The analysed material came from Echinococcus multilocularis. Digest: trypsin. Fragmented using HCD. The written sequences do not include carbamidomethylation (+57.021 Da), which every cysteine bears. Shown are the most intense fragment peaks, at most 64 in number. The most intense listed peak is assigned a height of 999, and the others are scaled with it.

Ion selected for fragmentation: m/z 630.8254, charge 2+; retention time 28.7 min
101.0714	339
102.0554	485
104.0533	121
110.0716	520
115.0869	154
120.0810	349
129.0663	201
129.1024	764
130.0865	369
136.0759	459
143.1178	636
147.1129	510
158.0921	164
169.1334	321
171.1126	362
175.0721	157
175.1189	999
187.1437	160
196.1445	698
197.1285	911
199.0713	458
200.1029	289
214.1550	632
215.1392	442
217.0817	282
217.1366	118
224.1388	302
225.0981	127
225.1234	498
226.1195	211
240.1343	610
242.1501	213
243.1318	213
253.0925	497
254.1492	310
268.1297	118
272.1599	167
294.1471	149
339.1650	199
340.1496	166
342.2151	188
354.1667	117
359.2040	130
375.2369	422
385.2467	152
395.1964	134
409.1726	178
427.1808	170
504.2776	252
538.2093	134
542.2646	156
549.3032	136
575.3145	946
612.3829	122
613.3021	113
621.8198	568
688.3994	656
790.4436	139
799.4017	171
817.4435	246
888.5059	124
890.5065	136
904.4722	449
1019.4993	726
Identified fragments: 175.1189 = y1; 575.3145 = y5; 1019.4993 = y9; 688.3994 = y6; 214.1550 = a2; 621.8198 = precursor-H2O 2+; 225.1234 = b2-NH3; 102.0554 = Imm-E; 904.4722 = y8; 375.2369 = y3; 101.0714 = a1; 224.1388 = b2-H2O; 504.2776 = y4; 817.4435 = y7; 242.1501 = b2; 339.1650 = b3-H2O; 427.1808 = b4-NH3; 340.1496 = b3-NH3; 158.0921 = y1-NH3
Likeliest peptide: QLDSEIAESIR, 99%
Theoretical neutral mass: 1259.6357 Da; Mass error: +0.4 ppm; Bonds covered: 8 of 10; Order taken from the database: Q1-L2, S9-I10